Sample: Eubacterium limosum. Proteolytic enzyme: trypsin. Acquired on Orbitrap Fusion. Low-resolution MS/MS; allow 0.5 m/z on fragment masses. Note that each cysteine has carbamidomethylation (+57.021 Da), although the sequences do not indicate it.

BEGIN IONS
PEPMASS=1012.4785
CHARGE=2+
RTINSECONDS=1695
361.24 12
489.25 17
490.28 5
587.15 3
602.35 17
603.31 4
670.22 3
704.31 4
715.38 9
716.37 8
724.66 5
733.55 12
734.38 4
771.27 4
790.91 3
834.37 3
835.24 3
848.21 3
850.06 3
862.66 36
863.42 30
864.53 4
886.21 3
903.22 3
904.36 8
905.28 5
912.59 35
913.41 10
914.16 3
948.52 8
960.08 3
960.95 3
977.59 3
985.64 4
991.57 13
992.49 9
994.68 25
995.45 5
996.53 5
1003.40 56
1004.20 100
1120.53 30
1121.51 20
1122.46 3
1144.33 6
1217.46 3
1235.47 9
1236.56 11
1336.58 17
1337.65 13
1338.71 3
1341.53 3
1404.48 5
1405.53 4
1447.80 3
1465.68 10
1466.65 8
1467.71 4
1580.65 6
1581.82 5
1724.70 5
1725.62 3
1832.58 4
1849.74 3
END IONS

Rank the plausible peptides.
EAVGSDETDEEFLLKGER
Probability: 0.99

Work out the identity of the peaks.
361.24 (y3), 489.25 (y4), 602.35 (y5), 715.38 (y6), 991.57 (y8), 1120.53 (y9), 1235.47 (y10), 1336.58 (y11), 1465.68 (y12), 733.55 (y12^2+), 1580.65 (y13), 790.91 (y13^2+), 834.37 (y14^2+), 1724.70 (y15), 912.59 (y16^2+), 904.36 (b9), 1849.74 (b17), 1447.80 (y12-18), 670.22 (b7-18), 771.27 (b8-18), 886.21 (b9-18), 1144.33 (b11-18), 1404.48 (b13-18), 862.66 (y7 or y15^2+), 1003.40 (prec-18^2+), 490.28 (y4 isotope), 603.31 (y5 isotope), 905.28 (b9 isotope), 992.49 (y8 isotope), 1121.51 (y9 isotope), 1337.65 (y11 isotope), 1405.53 (b13-18 isotope), 1466.65 (y12 isotope), 1581.82 (y13 isotope), 1725.62 (y15 isotope)

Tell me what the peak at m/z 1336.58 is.
The peak at m/z 1336.58 is y11: the last 11 residues (TDEEFLLKGER), charge 1+.

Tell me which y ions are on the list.
y3, y4, y5, y6, y8, y9, y10, y11, y12, y13, y14, y15 and y16.